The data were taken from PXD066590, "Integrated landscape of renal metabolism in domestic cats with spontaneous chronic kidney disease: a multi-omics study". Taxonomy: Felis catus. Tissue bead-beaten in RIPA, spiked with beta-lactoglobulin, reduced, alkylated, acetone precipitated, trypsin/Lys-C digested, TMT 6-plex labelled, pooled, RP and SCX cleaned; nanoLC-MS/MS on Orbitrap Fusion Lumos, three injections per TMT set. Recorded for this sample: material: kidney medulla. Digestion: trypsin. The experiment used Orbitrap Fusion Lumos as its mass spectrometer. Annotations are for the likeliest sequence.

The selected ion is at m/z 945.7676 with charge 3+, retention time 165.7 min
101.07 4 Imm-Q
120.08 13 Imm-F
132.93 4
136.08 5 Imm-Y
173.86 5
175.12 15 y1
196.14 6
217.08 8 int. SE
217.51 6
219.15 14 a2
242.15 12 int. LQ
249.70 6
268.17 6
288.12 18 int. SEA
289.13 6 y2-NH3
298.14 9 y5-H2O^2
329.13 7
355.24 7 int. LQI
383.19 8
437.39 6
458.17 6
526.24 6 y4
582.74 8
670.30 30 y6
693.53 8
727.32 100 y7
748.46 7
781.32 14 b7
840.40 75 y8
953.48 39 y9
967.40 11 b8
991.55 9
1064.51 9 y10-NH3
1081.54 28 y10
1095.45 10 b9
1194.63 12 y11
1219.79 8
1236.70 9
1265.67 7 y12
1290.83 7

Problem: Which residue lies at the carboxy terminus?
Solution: R = arginine.

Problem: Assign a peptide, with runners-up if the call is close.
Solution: VFSSEC(+57.02)AWQC(+57.02)VSEALQILGGSGYMR
Probability correct: 99%

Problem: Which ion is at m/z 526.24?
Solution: The peak at m/z 526.24 comes from y4, that is, the last 4 residues (GYMR), charge 1+.

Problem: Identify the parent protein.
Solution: Acyl-CoA dehydrogenase family member 9 (ACAD9, A0ABI7WV24), residues 384 to 408.

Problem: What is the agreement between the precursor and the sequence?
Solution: A theoretical m/z of 945.7681 puts the error at -0.6 ppm.